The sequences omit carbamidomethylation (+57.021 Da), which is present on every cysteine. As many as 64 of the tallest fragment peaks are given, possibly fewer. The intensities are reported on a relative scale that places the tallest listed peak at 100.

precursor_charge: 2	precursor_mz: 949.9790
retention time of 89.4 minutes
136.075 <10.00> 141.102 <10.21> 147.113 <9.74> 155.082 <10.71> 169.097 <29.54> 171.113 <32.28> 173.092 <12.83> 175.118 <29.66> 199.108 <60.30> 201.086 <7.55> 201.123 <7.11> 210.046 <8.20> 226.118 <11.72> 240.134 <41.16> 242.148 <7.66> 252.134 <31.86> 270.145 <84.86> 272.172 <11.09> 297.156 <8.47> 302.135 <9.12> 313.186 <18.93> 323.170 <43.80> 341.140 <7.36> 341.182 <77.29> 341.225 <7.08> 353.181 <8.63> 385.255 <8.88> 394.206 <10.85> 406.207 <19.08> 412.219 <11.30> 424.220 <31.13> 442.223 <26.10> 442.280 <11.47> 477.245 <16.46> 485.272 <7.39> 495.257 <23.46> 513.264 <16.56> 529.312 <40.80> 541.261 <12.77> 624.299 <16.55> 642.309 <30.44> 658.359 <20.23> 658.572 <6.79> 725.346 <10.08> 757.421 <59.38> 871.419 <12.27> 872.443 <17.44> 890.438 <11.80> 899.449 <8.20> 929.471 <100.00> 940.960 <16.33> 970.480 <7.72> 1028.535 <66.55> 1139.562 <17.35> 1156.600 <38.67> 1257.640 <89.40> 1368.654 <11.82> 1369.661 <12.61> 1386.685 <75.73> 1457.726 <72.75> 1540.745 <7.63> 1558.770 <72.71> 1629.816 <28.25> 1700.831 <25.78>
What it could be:
1. TPAATAETQVGDVESGPLR - 0.99
Modified residues: none
Theoretical neutral mass: 1897.9381 Da
Matched intensity: 91%
Bond coverage: 17 of 18
Organism: Caenorhabditis elegans
Order taken from the database: P17-L18
Explained peaks:
136.075 <10.00> [?] 141.102 <10.21> [internal PA-CO] 147.113 <9.74> [?] 155.082 <10.71> [internal GP] 169.097 <29.54> [internal PA] 171.113 <32.28> [a2] 173.092 <12.83> [internal AT] 175.118 <29.66> [y1] 199.108 <60.30> [b2] 201.086 <7.55> [internal AE] 201.123 <7.11> [?] 210.046 <8.20> [?] 226.118 <11.72> [?] 240.134 <41.16> [internal PAA] 242.148 <7.66> [a3] 252.134 <31.86> [b3-H2O] 270.145 <84.86> [b3] 272.172 <11.09> [?] 297.156 <8.47> [?] 302.135 <9.12> [internal TAE] 313.186 <18.93> [a4] 323.170 <43.80> [b4-H2O] 341.140 <7.36> [?] 341.182 <77.29> [b4] 341.225 <7.08> [?] 353.181 <8.63> [?] 385.255 <8.88> [y3] 394.206 <10.85> [?] 406.207 <19.08> [?] 412.219 <11.30> [internal PAATA] 424.220 <31.13> [b5-H2O] 442.223 <26.10> [b5] 442.280 <11.47> [y4] 477.245 <16.46> [?] 485.272 <7.39> [a6] 495.257 <23.46> [b6-H2O] 513.264 <16.56> [b6] 529.312 <40.80> [y5] 541.261 <12.77> [internal PAATAE] 624.299 <16.55> [b7-H2O] 642.309 <30.44> [b7] 658.359 <20.23> [y6] 658.572 <6.79> [?] 725.346 <10.08> [b8-H2O] 757.421 <59.38> [y7] 871.419 <12.27> [b9] 872.443 <17.44> [y8] 890.438 <11.80> [y18-H2O^2] 899.449 <8.20> [y18^2] 929.471 <100.00> [y9] 940.960 <16.33> [precursor-H2O^2] 970.480 <7.72> [b10] 1028.535 <66.55> [y10] 1139.562 <17.35> [y11-NH3] 1156.600 <38.67> [y11] 1257.640 <89.40> [y12] 1368.654 <11.82> [y13-H2O] 1369.661 <12.61> [y13-NH3] 1386.685 <75.73> [y13] 1457.726 <72.75> [y14] 1540.745 <7.63> [y15-H2O] 1558.770 <72.71> [y15] 1629.816 <28.25> [y16] 1700.831 <25.78> [y17]

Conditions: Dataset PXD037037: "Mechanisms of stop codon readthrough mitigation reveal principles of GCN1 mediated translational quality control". Species listed for the study: Caenorhabditis elegans and Homo sapiens. Digestion enzyme: trypsin. Acquisition: HCD on Q Exactive HF.